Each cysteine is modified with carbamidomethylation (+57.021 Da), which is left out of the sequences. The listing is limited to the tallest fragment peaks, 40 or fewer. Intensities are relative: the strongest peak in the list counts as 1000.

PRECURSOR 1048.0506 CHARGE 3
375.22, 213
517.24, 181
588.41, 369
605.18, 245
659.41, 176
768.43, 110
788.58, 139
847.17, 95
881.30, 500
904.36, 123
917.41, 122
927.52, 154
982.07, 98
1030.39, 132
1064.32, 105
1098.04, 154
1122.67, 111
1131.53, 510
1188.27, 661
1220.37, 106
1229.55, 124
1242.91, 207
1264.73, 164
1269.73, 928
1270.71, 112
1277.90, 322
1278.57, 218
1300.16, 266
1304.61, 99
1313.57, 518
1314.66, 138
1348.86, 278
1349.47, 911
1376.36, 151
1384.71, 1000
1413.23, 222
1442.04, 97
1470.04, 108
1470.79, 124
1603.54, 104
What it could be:
- EADFAAYLGS(ph)DDDGDDDDEEEEAAAAGGGGK 90%
Elemental formula: C123H177N32O63P
Calculated monoisotopic mass: 3141.1368 Da
Fragment annotation:
375.22  y5
517.24  y7
588.41  y8
605.18  b6
659.41  y9
768.43  b7
788.58  y10
847.17  y18^2
881.30  b8
904.36  y19^2
917.41  y11
1064.32  b20-H3PO4^2
1122.67  y23-H2O^2 or b11-H3PO4
1131.53  y23^2
1188.27  y24^2
1220.37  b11
1264.73  b24-H3PO4^2
1269.73  y25^2
1277.90  b23^2
1300.16  b25-H3PO4^2
1304.61  b24-H2O^2
1313.57  b24^2
1348.86  b25^2
1384.71  b26^2
1413.23  b27^2
1470.04  b29^2

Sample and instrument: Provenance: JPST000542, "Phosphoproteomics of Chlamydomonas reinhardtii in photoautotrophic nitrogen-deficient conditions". Sample conditions: organism: Chlamydomonas reinhardtii; material: cells; medium: photoautotrophic, nitrogen-deficient, air with 5% CO2. Proteolysis was carried out with trypsin. Run on LTQ Orbitrap. Fragment masses are of low resolution, good to about 0.5 m/z.